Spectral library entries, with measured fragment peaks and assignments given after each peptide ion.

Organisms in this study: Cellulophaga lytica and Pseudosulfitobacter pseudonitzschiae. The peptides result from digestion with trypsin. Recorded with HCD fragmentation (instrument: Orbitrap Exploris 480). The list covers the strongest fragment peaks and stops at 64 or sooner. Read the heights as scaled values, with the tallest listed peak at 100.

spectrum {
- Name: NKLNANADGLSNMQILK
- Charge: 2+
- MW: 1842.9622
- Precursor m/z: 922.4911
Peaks
913.98 | 100.0 [precursor-NH3²⁺]; 1488.75 | 89.4 [y14];
1003.56 | 76.6 [y9]; 356.23 | 75.4 [b3];
243.15 | 66.8 [b2]; 1303.67 | 65.3 [y12];
1118.59 | 59.0 [y10]; 1189.63 | 55.3 [y11];
1374.71 | 51.2 [y13]; 129.10 | 49.7 [y1-H2O];
226.12 | 49.5 [b2-NH3]; 1601.84 | 49.3 [y15];
833.46 | 48.5 [y7]; 260.20 | 48.0 [y2];
338.22 | 40.0 [b3-H2O]; 841.42 | 36.0 [b8];
541.31 | 30.7 [b5]; 373.28 | 30.6 [y3];
470.27 | 28.1 [b4]; 209.09 | 28.0;
1471.71 | 27.3 [b14]; 147.11 | 24.4 [y1];
913.49 | 23.0 [precursor-H2O²⁺]; 865.47 | 22.1 [y16²⁺];
736.36 | 19.5 [b14²⁺]; 501.34 | 18.8 [y4];
672.32 | 18.7 [b13²⁺]; 792.90 | 18.5 [b15²⁺];
1584.79 | 18.1 [b15]; 905.47 | 17.4;
1011.51 | 17.1 [b10]; 524.28 | 16.5 [b5-NH3];
1212.59 | 16.4 [b12]; 726.40 | 15.9 [b7];
727.84 | 15.8 [b14-NH3²⁺]; 453.25 | 15.7 [b4-NH3];
102.50 | 15.6; 870.47 | 15.5;
632.38 | 15.1 [y5]; 1343.64 | 14.4 [b13];
339.20 | 14.0 [b3-NH3]; 889.97 | 14.0;
638.33 | 13.8 [b6-NH3]; 746.43 | 13.6;
655.36 | 12.8 [b6]; 198.12 | 11.3;
709.37 | 11.3 [b7-NH3]; 680.84 | 11.1;
321.19 | 11.1; 225.13 | 10.3 [b2-H2O];
1454.69 | 10.2; 727.36 | 10.1;
184.11 | 9.7; 824.39 | 9.7 [b8-NH3];
663.82 | 9.5; 994.50 | 9.3 [b10-NH3];
1098.55 | 9.1 [b11]; 102.56 | 8.8;
1585.78 | 8.7; 946.54 | 8.6 [y8];
597.80 | 8.6 [b12-H2O²⁺]; 1229.57 | 8.4;
130.09 | 7.8 [y1-NH3]; 621.30 | 7.3
}
Posterior probability: 99%

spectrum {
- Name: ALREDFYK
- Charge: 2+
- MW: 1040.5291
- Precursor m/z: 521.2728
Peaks
732.37 | 100.0 [b6]; 585.30 | 99.6 [b5];
136.08 | 71.4 [Imm-Y]; 895.43 | 62.5 [b7];
147.11 | 61.0 [y1]; 129.10 | 46.7 [y1-H2O];
867.44 | 45.2 [a7]; 130.09 | 37.3 [y1-NH3];
310.18 | 21.5 [y2]; 352.69 | 20.9;
457.24 | 16.8 [y3]; 120.08 | 10.6 [Imm-F];
913.45 | 10.4; 704.37 | 9.0 [a6];
157.13 | 8.1 [a2]; 587.33 | 6.2;
611.32 | 6.2; 815.43 | 5.9;
912.46 | 5.7; 840.39 | 5.4 [y6-NH3];
434.23 | 5.2; 283.14 | 4.9 [int. FY-CO];
692.34 | 4.5; 459.27 | 4.5;
512.76 | 4.3 [precursor-NH3²⁺]; 513.31 | 4.0;
701.31 | 4.0 [y5]; 700.41 | 3.9;
293.15 | 3.9 [b5²⁺]; 512.27 | 3.7 [precursor-H2O²⁺];
341.23 | 3.7 [b3]; 292.17 | 3.7 [y2-H2O];
470.27 | 3.6 [b4]; 568.27 | 3.5 [b5-NH3];
101.11 | 3.2 [Imm-K]; 635.35 | 3.2;
343.16 | 3.0; 929.48 | 3.0;
503.75 | 2.8; 857.42 | 2.6 [y6];
585.42 | 2.5; 867.65 | 2.4;
260.20 | 2.4; 185.13 | 2.2 [b2];
136.09 | 2.1; 248.16 | 2.1;
572.28 | 2.0 [y4]; 731.38 | 2.0;
1010.48 | 1.9; 352.18 | 1.9;
275.14 | 1.9; 147.13 | 1.8;
311.14 | 1.7 [int. FY]; 147.10 | 1.7;
136.06 | 1.7; 442.27 | 1.6 [a4];
715.33 | 1.6; 653.31 | 1.6;
634.85 | 1.6; 703.34 | 1.6;
425.71 | 1.6; 1009.50 | 1.6;
487.30 | 1.6; 705.37 | 1.5
}
Posterior probability: 99%

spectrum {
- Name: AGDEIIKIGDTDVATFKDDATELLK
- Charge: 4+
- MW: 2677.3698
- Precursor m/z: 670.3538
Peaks
129.10 | 100.0 [y1-H2O]; 976.50 | 88.7 [y18²⁺];
919.96 | 76.7 [y17²⁺]; 879.49 | 58.3 [b9-H2O];
869.79 | 51.3 [y24³⁺]; 1007.56 | 46.0;
665.40 | 45.5; 129.07 | 45.0 [b2];
244.09 | 44.8 [b3]; 694.03 | 44.7 [y19³⁺];
676.36 | 44.4 [y12²⁺]; 1040.55 | 44.1 [y19²⁺];
904.46 | 32.6 [y8]; 769.43 | 30.9 [y21³⁺];
850.78 | 30.6 [y23³⁺]; 373.14 | 30.2 [b4];
552.31 | 30.2; 725.89 | 29.2 [y13²⁺];
1032.56 | 28.5 [y9]; 640.84 | 26.8 [y11²⁺];
731.73 | 26.2 [y20³⁺]; 245.08 | 25.5 [int. DE];
101.07 | 24.5 [a2]; 302.10 | 24.2 [int. GDE];
242.19 | 23.7 [y2-H2O]; 147.11 | 23.1 [y1];
812.44 | 21.2 [y22³⁺]; 764.47 | 20.4;
769.76 | 19.1; 833.94 | 19.1 [y15²⁺];
136.08 | 18.5; 260.20 | 17.1 [y2];
221.09 | 16.5; 1280.66 | 16.5 [y11];
486.22 | 16.4 [b5]; 1177.65 | 16.4;
358.16 | 15.8 [int. DEI]; 458.22 | 15.4 [a5];
1179.63 | 15.1 [y10]; 783.41 | 14.9 [y14²⁺];
967.49 | 14.4 [y18-H2O²⁺]; 791.44 | 14.1;
806.43 | 13.8; 217.08 | 13.3 [int. DT];
415.18 | 12.9 [int. GDEI]; 910.96 | 12.8 [y17-H2O²⁺];
120.08 | 12.7 [Imm-F]; 678.36 | 12.3;
590.32 | 11.2 [y10²⁺]; 355.12 | 11.1 [b4-H2O];
688.36 | 11.0; 789.45 | 10.9 [y7];
345.14 | 10.6 [a4]; 743.40 | 10.6;
862.48 | 10.6; 1351.71 | 10.4 [y12];
235.11 | 10.3; 864.12 | 10.2;
1097.09 | 10.1 [y20²⁺]; 199.18 | 10.0;
990.53 | 10.0; 891.45 | 9.5 [y16²⁺];
674.41 | 9.5 [y6]; 173.06 | 9.4 [int. GD]
}
Posterior probability: 99%